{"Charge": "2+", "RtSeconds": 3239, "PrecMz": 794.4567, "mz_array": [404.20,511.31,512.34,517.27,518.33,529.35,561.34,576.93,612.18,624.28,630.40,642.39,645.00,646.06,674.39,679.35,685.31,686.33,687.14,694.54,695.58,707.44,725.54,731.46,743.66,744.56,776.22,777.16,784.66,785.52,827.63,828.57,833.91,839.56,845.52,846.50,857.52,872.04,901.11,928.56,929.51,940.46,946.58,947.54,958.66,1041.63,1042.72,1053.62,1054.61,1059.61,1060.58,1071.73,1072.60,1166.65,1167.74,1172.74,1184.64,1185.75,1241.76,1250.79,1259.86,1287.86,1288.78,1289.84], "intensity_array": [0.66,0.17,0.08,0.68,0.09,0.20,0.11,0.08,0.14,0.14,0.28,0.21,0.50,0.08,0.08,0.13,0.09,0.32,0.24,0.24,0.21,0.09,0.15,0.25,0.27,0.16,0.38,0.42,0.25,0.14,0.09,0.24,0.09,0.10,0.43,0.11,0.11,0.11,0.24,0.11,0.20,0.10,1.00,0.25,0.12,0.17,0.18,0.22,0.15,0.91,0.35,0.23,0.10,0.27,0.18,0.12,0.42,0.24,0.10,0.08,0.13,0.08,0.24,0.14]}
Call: ISQSLLTNTIITQR
How sure: 99%
Mods: none
Precursor mass error: -0.2 ppm
Bonds covered: 10 of 13
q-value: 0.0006
Source protein: UDP-glucose 6-dehydrogenase (SAMN02745229_01581, A0A1M5YMF6)
Residues the ladder does not order: I1-S2, T12-R14
Peak identities:
mz,ion
404.20,y3
517.27,y4
630.40,y5
731.46,y6
845.52,y7
946.58,y8
1059.61,y9
1172.74,y10
1259.86,y11
694.54,y12^2
529.35,b5
642.39,b6
857.52,b8
958.66,b9
1071.73,b10
1184.64,b11
928.56,y8-18
929.51,y8-17
1041.63,y9-18
1241.76,y11-18
511.31,b5-18
839.56,b8-18
940.46,b9-18
1053.62,b10-18
1166.65,b11-18
518.33,y4 13C
846.50,y7 13C
947.54,y8 13C
1060.58,y9 13C
1072.60,b10 13C
1167.74,b11-18 13C
1185.75,b11 13C

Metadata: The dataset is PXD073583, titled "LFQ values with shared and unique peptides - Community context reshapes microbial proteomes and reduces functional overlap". The sample: medium: YCFA medium. Proteolytic enzyme: trypsin. Dissociation method: CID. MS2 resolution: low (0.5 m/z tolerance).